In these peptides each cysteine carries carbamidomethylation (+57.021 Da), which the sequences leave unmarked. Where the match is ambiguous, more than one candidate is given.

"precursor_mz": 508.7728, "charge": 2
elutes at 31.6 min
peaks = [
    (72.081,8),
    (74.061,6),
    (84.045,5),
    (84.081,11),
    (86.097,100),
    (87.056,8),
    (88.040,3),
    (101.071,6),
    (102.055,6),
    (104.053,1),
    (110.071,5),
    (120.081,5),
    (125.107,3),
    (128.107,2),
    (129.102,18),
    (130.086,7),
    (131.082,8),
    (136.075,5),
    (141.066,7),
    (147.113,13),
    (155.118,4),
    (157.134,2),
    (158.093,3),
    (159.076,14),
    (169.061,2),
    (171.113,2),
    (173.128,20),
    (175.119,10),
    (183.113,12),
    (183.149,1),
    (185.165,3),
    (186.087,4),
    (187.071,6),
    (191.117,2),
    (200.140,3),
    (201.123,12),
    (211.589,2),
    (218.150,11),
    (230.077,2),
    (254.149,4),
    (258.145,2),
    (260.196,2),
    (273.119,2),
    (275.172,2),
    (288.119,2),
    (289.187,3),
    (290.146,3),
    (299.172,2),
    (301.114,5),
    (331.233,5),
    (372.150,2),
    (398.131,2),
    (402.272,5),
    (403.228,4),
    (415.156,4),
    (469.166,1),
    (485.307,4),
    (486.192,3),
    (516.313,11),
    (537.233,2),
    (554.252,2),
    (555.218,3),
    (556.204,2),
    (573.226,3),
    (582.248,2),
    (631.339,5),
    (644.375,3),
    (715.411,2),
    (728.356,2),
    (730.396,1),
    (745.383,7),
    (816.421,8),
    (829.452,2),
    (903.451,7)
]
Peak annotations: y1 +K 147.113; y2 +A 218.150; y3 +L 331.233; y4 +A 402.272; y5 +N 516.313; y6 +D 631.339; y7 +N 745.383; y8 +A 816.421; y9 +S 903.451; b2 +LS 201.123; y1-H2O 129.102; y1-NH3 130.086; y2-H2O 200.140; y7-NH3 728.356; b2-H2O 183.113; b3-H2O 254.149; a2 173.128; internal SA-CO 131.082; internal SA-H2O 141.066; internal AN-CO 158.093; internal SA 159.076; internal AN 186.087; internal ND 230.077; internal SAN 273.119; internal NAL 299.172; internal AND 301.114; internal ANDN 415.156; imm(K-NH3) 84.081; imm(L/I) 86.097; imm(N) 87.056; imm(D) 88.040
Candidate sequences:
1. LSANDNALAK (almost certain)
Mods: none
Chemical formula: C42H73N13O16
Error: +1.2 ppm
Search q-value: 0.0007
Precursor neutral mass: 1015.531 Da
Stretches of unproven order: none

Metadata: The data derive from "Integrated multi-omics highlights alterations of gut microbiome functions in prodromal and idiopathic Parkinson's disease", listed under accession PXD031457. Fecal proteins reduced (DTT), alkylated (iodoacetamide), SP3 bead clean-up, trypsin digestion, two peptide elution fractions; nanoLC on Acclaim PepMap C18 coupled via TriVersa NanoMate to Q Exactive HF, full MS 350-1550 m/z at 120,000 resolution, label-free. Proteins were proteolysed with trypsin. MS/MS acquired on Q Exactive HF.